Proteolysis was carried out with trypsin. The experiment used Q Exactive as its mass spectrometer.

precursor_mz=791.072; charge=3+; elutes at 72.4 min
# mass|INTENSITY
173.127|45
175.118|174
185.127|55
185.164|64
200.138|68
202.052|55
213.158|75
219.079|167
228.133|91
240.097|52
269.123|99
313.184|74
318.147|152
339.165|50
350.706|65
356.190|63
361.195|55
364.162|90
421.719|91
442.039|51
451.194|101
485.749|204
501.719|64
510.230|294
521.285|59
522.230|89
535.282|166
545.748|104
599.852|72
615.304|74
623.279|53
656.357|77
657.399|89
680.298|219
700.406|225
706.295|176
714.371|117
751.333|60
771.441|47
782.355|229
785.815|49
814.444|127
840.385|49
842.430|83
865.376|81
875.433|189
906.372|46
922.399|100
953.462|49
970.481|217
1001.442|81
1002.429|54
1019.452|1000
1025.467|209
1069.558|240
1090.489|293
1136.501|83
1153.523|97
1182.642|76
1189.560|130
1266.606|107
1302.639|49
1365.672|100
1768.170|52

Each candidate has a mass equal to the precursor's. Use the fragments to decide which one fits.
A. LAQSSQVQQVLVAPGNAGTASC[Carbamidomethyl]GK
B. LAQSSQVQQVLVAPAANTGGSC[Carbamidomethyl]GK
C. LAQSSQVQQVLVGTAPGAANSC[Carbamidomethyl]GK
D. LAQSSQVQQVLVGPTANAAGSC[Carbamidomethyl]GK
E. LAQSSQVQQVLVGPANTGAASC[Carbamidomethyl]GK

Chosen: A (LAQSSQVQQVLVAPGNAGTASC[Carbamidomethyl]GK). Matched fragment ions of the b and y series: 22 for A, 17 for B, 14 for C, 14 for D and 17 for E.

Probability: 0.99
Assigned peaks:
185.127 → b_2
185.164 → int(VL-CO)
200.138 → int(QV-CO)
213.158 → int(VL)
228.133 → int(QV)
269.123 → int(PGN)
313.184 → b_3
356.190 → int(QVQ)
364.162 → y_3
451.194 → y_4
501.719 → y_11-NH3^2
510.230 → y_11^2
522.230 → y_5
545.748 → y_12^2
615.304 → b_6
623.279 → y_6
680.298 → y_7
714.371 → b_7
751.333 → y_8
842.430 → b_8
865.376 → y_9
922.399 → y_10
953.462 → b_9-NH3
970.481 → b_9
1001.442 → y_11-H2O
1002.429 → y_11-NH3
1019.452 → y_11
1069.558 → b_10
1090.489 → y_12
1182.642 → b_11
1189.560 → y_13
1302.639 → y_14